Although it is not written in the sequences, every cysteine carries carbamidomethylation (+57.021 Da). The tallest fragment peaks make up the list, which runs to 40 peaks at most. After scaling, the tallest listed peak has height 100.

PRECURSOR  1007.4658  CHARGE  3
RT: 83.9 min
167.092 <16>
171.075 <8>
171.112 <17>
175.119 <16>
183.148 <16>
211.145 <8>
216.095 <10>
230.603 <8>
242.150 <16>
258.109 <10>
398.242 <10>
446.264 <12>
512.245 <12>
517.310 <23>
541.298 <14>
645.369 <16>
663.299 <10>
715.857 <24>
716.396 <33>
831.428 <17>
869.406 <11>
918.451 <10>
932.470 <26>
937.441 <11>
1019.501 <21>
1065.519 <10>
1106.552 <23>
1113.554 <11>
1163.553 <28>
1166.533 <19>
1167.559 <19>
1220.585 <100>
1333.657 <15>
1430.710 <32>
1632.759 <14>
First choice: AVIQESDDSWGAEDSPIGGSSTDAQASALR
ID confidence: 99%
Runners-up: none found
PTMs: none
Molecular formula: C124H194N36O52
Monoisotopic mass: 3019.3643 Da
Share of listed intensity explained: 69%
Bond coverage: 16 of 29
Observed mass: 3019.376 Da
Fragment matches: 175.119 y1; 446.264 y4; 517.310 y5; 645.369 y6; 716.396 y7; 831.428 y8; 932.470 y9; 1019.501 y10; 1106.552 y11; 1163.553 y12; 1220.585 y13; 1333.657 y14; 1430.710 y15; 715.857 y15(2+); 1632.759 y17; 171.112 b2; 541.298 b5; 242.150 internal-IQ

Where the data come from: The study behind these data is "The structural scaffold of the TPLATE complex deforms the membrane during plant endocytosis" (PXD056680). organism=Arabidopsis thaliana. Protease used: trypsin.